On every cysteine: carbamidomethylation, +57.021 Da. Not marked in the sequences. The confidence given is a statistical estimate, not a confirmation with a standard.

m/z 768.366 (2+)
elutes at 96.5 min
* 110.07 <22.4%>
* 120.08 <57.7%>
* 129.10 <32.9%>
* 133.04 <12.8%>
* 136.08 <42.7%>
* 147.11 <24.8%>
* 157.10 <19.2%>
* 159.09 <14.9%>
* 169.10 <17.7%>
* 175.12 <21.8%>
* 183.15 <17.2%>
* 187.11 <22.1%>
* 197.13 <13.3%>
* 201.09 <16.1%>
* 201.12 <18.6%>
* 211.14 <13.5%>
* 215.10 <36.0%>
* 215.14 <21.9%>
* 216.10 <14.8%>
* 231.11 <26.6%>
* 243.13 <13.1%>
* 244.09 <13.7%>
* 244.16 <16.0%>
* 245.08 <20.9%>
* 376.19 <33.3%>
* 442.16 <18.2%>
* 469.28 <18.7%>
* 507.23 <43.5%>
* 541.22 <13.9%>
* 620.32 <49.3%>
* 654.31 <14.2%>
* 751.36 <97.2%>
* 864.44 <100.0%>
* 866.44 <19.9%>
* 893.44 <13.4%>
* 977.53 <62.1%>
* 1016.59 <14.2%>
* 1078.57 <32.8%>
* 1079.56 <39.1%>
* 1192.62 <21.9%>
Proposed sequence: VDENTLPM[Oxidation]LMSNR
Estimated probability: 80%
Lower-ranked matches: VDENTLP[Oxidation]MLMSNR - 10%
These differ only in where the modification sits.
Taxon: Giardia intestinalis
Peaks accounted for under the best match: 175.12 y1 | 187.11 a2 | 215.10 b2 | 376.19 y3 | 507.23 y4 | 541.22 b5-H2O | 620.32 y5 | 654.31 b6-H2O | 751.36 b7-H2O

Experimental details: The sample derives from Giardia lamblia ATCC 50803. Proteomic comparison of two UV-mutagenesis-derived, in vitro selected metronidazole-resistant Giardia intestinalis lines (M1, M2) and a spontaneous sensitive revertant (M1NR) with their parental line WB-C6, to find changes underlying metronidazole resistance. Four replicates per line were grown without metronidazole; M1 was also grown with 20 µM metronidazole. Sample conditions: material: trophozoite cells; medium: TYI-S-33; strain: WB-C6; genotype: parental, metronidazole sensitive. Digestion was done with trypsin. Run on Q Exactive Plus, fragmented with HCD.